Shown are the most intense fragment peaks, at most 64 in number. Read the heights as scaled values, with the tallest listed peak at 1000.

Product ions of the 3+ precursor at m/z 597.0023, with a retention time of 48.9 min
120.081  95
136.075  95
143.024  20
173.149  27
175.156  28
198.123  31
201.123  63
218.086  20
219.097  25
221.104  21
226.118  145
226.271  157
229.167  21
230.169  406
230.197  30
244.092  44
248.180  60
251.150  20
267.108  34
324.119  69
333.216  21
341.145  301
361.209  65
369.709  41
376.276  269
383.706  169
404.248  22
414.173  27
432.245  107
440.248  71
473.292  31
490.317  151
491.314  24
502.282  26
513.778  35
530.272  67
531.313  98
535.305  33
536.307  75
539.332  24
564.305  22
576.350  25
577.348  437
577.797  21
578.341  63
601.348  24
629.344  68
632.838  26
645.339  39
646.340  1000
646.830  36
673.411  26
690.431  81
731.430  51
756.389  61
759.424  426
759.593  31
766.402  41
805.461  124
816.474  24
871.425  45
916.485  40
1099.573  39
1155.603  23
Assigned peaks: 376.276: y1, 490.317: y2, 577.348: y3, 690.431: y4, 805.461: y5, 361.209: b1, 432.245: b2, 531.313: b3, 646.340: b4, 759.424: b5, 473.292: y2-NH3, 673.411: y4-NH3, 916.485: y6-NH3, 333.216: a1, 404.248: a2, 731.430: a5, 198.123: internal-PQ-CO, 201.123: internal-IS, 226.118: internal-PQ, 244.092: internal-QD, 341.145: internal-PQD, 230.169: cleaved tag
Possible sequences: {"[TMT6plex]-MAVDLPQDISNK[TMT6plex]": "99%"}
Chemical formula: C72[13C]8H135N17[15N]2O24S; Error: -0.4 ppm; Bonds covered: 10 of 11; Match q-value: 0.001; Protein's organism: Homo sapiens; Order not shown by the fragments: P6-Q7

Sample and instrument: The analysed material came from Homo sapiens. Conditions of this sample: strain: SaOS-2; material: osteosarcoma cells; tmt mix: MST4 overexpression and empty vector control, three replicates each. The proteins underwent trypsin digestion. The peptide ions were fragmented by HCD; the mass spectrometer was Orbitrap Fusion.